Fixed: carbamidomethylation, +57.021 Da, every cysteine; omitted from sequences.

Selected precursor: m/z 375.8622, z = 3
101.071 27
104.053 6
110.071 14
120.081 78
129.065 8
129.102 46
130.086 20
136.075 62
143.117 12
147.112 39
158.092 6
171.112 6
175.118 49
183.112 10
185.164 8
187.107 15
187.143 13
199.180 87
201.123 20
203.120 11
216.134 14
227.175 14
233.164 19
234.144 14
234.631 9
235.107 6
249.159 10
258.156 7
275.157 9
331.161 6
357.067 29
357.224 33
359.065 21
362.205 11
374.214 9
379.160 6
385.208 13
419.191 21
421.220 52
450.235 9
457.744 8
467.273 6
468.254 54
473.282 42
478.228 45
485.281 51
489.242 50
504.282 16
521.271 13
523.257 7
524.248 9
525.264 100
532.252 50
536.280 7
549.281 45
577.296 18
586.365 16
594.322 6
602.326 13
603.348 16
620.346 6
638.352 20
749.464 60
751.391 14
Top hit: SKDFVQVM[Oxidation]R
Confidence: 99%
PTMs: oxidation on M8
Precursor mass error: -0.1 ppm
Intensity explained: 33%
Source protein: DNA-dependent protein kinase catalytic subunit (PRKDC, P78527)
Protein's organism: Homo sapiens
Precursor neutral mass: 1124.565 Da
Fragment matches: imm(F) at 120.081, y3 at 421.220, y4-CH4SO at 485.281, y4-NH3 at 532.252, y1 at 175.118, b4 at 478.228, y4 at 549.281, y3-CH4SO at 357.224, imm(Q) at 101.071, b5 at 577.296, b2 at 216.134, a4 at 450.235, y2-CH4SO at 258.156, imm(M) at 104.053, y1-NH3 at 158.092, b3 at 331.161

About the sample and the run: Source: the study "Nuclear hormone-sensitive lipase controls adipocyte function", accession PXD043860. Source organism: Homo sapiens. Digested with trypsin. Analysis was carried out on Q Exactive. Note that fragments of known charge are reported as if singly charged.